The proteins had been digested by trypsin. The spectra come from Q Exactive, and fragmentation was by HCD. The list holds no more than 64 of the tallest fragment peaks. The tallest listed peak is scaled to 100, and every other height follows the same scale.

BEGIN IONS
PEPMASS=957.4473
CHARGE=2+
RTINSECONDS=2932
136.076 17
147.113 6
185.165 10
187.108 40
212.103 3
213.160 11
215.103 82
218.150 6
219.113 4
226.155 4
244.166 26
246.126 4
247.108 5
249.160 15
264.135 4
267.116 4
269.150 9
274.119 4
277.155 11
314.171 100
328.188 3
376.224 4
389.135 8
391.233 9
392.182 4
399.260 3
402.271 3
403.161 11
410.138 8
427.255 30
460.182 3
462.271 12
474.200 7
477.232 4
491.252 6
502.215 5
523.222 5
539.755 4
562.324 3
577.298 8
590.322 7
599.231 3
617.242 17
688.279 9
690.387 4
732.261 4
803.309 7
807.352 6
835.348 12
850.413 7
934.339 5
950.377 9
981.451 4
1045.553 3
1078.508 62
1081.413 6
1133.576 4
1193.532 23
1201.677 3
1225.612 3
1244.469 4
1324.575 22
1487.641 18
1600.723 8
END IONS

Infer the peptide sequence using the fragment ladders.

Neutral mass 1912.880 Da (precursor m/z 957.4473, 2+).

Take water plus a proton (19.018) as the start and read the y series from the C-terminus:
y1 147.113: +128.095 = K
y2 244.166: +97.053 = P
y3 391.233: +147.067 = F
y4 462.271: +71.038 = A
y5 577.298: +115.027 = D
y6 690.387: +113.089 = L/I
y7 850.413: +160.026 = C(+57.02)
y8 981.451: +131.038 = M
y9 1078.508: +97.057 = P
y10 1193.532: +115.024 = D
y11 1324.575: +131.043 = M
y12 1487.641: +163.066 = Y
y13 1600.723: +113.082 = L/I
Whole peptide (MH+) minus the last y ion: 313.16 = residues left unassigned

b series, read from the N-terminus, beginning at a proton (1.007):
b2 215.103: +214.096 = a gap consistent with D + V
b3 314.171: +99.068 = V
b4 427.255: +113.084 = L/I
b5 590.322: +163.067 = Y

These steps get as far as (214.096 Da)VLYMDPMC(+57.02)LDAFPK, leaving the gaps open. Leu and Ile weigh the same, so both are written L.

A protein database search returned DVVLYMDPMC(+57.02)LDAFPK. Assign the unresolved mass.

DV accounts for the 214.096 gap (calc. 214.095).
Calculated mass 1912.877 Da; observed 1912.880 Da.

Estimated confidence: 0.99
Peak assignments: immonium Y at 136.076, y1 at 147.113, int(VL-CO) at 185.165, a2 at 187.108, int(VL) at 213.160, b2 at 215.103, int(AF) at 219.113, y2-H2O at 226.155, y2 at 244.166, int(LY-CO) at 249.160, int(LY) at 277.155, b3 at 314.171, int(VLY) at 376.224, int(PMC(+57.02)) at 389.135, y3 at 391.233, a4 at 399.260, int(YMD) at 410.138, b4 at 427.255, y4 at 462.271, int(PMC(+57.02)L) at 502.215, int(LYMD) at 523.222, y9++ at 539.755, a5 at 562.324, y5 at 577.298, b5 at 590.322, int(PMC(+57.02)LD) at 617.242, int(PMC(+57.02)LDA) at 688.279, y6 at 690.387, y7 at 850.413, y8 at 981.451, y9 at 1078.508, y10 at 1193.532, y11 at 1324.575, y12 at 1487.641, y13 at 1600.723